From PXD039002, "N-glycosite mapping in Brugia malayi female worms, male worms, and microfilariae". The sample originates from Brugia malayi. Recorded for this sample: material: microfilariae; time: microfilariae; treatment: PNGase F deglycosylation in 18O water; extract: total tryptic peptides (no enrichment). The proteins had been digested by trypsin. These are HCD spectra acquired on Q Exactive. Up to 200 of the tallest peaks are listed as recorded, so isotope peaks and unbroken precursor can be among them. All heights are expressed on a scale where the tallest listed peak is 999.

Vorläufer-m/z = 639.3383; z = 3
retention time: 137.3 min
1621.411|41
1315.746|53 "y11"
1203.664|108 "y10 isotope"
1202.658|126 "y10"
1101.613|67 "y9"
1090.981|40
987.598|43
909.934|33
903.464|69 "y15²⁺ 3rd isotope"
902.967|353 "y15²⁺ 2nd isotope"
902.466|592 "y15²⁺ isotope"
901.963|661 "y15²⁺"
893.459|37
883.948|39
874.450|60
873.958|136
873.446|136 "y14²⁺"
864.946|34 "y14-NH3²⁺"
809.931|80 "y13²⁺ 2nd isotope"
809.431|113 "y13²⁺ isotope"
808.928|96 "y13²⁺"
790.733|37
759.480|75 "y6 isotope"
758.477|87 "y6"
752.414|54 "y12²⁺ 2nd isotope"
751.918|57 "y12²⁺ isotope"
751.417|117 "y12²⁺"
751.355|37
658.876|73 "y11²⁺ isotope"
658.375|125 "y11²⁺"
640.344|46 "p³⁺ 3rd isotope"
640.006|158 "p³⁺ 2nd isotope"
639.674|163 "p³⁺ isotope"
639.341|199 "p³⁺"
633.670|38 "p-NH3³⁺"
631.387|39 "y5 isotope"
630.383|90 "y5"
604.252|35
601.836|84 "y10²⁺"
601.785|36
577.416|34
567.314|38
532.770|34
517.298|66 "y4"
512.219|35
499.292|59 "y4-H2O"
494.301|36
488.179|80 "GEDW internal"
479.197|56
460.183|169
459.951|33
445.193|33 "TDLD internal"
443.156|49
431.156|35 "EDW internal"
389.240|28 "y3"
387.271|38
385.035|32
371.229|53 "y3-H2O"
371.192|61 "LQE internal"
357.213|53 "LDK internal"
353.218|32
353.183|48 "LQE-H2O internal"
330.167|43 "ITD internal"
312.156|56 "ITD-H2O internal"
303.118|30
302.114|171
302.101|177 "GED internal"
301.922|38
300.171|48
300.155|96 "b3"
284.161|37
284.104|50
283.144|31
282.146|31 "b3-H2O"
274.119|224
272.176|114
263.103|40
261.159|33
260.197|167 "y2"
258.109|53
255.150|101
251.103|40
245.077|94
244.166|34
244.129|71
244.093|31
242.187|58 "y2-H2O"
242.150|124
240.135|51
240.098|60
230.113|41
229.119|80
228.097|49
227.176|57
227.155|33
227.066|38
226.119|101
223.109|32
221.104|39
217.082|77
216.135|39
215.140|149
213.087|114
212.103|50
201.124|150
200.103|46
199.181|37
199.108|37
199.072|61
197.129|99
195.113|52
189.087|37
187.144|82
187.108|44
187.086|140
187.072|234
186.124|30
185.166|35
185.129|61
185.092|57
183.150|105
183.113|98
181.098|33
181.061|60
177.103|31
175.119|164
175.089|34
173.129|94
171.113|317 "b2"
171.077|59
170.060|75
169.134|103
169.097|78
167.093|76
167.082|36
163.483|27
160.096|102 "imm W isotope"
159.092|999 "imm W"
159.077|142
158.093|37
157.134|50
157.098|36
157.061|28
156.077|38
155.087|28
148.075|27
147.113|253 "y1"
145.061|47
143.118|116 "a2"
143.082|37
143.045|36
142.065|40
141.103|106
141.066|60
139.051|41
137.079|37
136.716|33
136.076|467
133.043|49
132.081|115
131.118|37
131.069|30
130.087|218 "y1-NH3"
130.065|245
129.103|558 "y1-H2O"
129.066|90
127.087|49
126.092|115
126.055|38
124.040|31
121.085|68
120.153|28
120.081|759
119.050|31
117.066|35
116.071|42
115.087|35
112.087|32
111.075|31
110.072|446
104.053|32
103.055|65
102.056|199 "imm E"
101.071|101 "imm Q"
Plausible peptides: {"IGEDWITDLDKLQELK": "99%"}
PTMs: none | Theoretical neutral mass: 1914.9939 Da | Mass error: -0.4 ppm | Bonds covered: 13 of 15 | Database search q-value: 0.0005 | Protein: Alpha-1,4 glucan phosphorylase (bma-pygl-1, A0A0K0JKZ9) | Protein's organism: Brugia malayi | Measured neutral mass: 1914.993 Da | Stretches of unproven order: D8-D10